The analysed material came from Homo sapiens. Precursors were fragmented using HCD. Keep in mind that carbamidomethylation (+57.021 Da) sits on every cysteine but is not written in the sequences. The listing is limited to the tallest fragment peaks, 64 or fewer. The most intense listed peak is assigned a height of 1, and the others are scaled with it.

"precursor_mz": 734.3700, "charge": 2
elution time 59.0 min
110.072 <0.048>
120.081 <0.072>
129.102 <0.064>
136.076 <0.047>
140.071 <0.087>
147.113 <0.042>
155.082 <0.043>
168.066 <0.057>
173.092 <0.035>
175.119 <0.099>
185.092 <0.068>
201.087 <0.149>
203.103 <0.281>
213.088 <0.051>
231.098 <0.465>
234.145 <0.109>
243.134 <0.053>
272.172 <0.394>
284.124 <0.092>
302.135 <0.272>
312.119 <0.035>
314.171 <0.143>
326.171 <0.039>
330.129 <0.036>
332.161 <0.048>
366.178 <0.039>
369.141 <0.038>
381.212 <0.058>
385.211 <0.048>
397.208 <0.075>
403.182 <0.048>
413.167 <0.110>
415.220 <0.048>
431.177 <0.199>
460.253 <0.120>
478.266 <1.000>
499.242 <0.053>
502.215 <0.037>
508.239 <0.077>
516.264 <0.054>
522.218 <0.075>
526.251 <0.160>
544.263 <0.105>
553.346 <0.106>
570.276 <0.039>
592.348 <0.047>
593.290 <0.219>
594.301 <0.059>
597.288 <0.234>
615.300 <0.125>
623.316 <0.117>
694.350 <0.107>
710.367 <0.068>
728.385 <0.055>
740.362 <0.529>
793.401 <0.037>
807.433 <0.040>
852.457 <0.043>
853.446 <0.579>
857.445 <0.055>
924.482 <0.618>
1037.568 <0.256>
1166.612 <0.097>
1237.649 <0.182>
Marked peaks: 120.081 [imm. F], 129.102 [y1-H2O], 147.113 [y1], 173.092 [internal EA-CO], 201.087 [internal EA], 203.103 [a2], 213.088 [b2-H2O], 231.098 [b2], 234.145 [y2], 243.134 [internal EL], 284.124 [b3-H2O], 302.135 [b3], 312.119 [internal EAE-H2O], 314.171 [internal AEL], 330.129 [internal EAE], 332.161 [internal PFS], 381.212 [y3], 385.211 [internal AELA], 403.182 [a4], 413.167 [b4-H2O], 431.177 [b4], 460.253 [y4-H2O], 478.266 [y4], 516.264 [a5], 526.251 [b5-H2O], 544.263 [b5], 593.290 [y5], 597.288 [b6-H2O], 615.300 [b6], 710.367 [b7-H2O], 728.385 [b7], 740.362 [y6], 853.446 [y7], 857.445 [b8-H2O], 924.482 [y8], 1037.568 [y9], 1166.612 [y10], 1237.649 [y11]
Peptide call: TEAELALFDPFSK
Confidence: 0.99
Runners-up: none found
Modifications: none
Elemental formula: C68H102N14O22
Share of listed intensity explained: 78%
Protein match: Sorting nexin-15 (SNX15, Q9NRS6)
Taxon: Homo sapiens
Measured neutral mass: 1466.725 Da